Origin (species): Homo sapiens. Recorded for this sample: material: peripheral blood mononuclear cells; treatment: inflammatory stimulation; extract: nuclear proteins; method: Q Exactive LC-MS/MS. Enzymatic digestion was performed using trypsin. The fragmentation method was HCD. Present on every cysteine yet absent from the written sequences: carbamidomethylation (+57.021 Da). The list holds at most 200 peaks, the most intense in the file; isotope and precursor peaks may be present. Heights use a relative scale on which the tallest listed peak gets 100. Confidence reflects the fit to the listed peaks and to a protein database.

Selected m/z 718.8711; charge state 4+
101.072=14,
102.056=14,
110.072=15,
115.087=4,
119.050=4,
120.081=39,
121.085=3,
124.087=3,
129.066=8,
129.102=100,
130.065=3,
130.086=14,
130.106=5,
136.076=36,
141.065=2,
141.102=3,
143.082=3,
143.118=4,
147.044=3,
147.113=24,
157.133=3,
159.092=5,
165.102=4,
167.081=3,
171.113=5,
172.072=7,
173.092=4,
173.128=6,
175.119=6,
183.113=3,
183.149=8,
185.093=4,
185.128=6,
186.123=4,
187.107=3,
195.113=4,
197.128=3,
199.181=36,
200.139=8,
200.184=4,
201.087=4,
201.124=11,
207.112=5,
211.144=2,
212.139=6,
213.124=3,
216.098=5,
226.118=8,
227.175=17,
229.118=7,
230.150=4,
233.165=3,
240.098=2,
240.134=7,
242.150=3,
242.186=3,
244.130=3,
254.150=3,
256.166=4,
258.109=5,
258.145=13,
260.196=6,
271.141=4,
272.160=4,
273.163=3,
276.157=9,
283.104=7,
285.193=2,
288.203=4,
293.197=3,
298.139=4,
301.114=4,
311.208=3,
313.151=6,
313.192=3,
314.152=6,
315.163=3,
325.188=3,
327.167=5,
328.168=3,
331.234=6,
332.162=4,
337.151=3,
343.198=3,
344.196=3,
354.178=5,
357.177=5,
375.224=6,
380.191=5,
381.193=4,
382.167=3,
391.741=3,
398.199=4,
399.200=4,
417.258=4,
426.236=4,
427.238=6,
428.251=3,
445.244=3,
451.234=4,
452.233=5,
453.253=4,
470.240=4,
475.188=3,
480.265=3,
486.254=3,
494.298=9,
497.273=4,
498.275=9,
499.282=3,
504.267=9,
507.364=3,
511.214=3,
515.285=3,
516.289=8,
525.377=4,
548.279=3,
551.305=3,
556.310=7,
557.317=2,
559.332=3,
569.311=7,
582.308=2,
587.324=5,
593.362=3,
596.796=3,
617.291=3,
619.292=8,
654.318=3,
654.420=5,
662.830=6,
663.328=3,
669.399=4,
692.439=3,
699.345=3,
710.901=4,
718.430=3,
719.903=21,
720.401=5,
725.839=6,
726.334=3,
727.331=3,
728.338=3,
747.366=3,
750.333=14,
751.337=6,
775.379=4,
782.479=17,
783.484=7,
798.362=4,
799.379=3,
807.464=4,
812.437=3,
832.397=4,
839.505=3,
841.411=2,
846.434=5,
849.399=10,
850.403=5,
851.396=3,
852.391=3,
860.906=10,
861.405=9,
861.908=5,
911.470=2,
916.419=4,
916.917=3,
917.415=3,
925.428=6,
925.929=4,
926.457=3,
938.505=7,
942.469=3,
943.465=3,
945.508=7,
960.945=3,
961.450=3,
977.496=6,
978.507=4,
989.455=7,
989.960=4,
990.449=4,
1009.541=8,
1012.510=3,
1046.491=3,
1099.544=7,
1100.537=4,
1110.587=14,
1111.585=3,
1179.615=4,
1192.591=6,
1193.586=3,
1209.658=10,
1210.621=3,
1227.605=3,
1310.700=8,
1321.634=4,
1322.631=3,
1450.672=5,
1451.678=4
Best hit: LLAKVEQLGAEGNVEESQKVMDEVEK
Reliability: 99%
Modified residues: none | Formula: C122H206N32O45S | Precursor mass error: +0.6 ppm | Source protein: Putative RNA-binding protein Luc7-like 2 (LUC7L2, Q9Y383)
Assigned peaks: 101.072 Imm-Q, 102.056 Imm-E, 129.102 y_1-H2O, 130.086 y_1-NH3, 130.106 y_1-H2O iso1, 147.113 y_1, 199.181 a_2, 200.184 a_2 iso1, 227.175 b_2, 240.098 int(GAE-H2O), 242.150 int(LGA), 258.109 int(GAE), 258.145 y_2-H2O, 271.141 int(GNV), 276.157 y_2, 283.104 int(EGN-H2O), 301.114 int(EGN), 357.177 int(VEQ), 375.224 y_3, 391.741 b_7++, 398.199 y_10+++, 428.251 int(AKVE), 475.188 int(VMDE), 486.254 y_4-H2O, 504.267 y_4, 507.364 b_5-H2O, 525.377 b_5, 596.796 y_10++, 617.291 y_16+++, 619.292 y_5, 654.420 b_6, 725.839 y_12++, 726.334 y_12++ iso1, 750.333 y_6, 751.337 y_6 iso1, 775.379 y_13++, 782.479 b_7, 783.484 b_7 iso1, 832.397 y_14++, 849.399 y_7, 850.403 y_7 iso1, 852.391 y_15-NH3++, 860.906 y_15++, 861.405 y_15++ iso1, 861.908 y_15++ iso2, 916.419 y_16-H2O++, 916.917 y_16-H2O++ iso1, 917.415 y_16-H2O++ iso2, 925.428 y_16++, 925.929 y_16++ iso1, 960.945 y_17++, 961.450 y_17++ iso1, 977.496 y_8, 978.507 y_8 iso1, 989.455 y_18++, 989.960 y_18++ iso1, 1192.591 y_10, 1193.586 y_10 iso1, 1321.634 y_11, 1322.631 y_11 iso1, 1450.672 y_12, 1451.678 y_12 iso1